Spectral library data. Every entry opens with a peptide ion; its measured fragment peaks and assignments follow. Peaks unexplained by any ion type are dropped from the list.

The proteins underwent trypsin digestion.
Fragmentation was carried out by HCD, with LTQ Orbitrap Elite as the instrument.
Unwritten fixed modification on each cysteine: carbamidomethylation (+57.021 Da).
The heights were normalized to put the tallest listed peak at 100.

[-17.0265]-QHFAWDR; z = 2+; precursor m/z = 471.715
120.081	65	Imm-F
175.119	73	y1
221.104	42	a2
249.099	100	b2
396.170	15	b3
476.227	20	y3
547.264	50	y4
694.332	62	y5
ID confidence: 0.95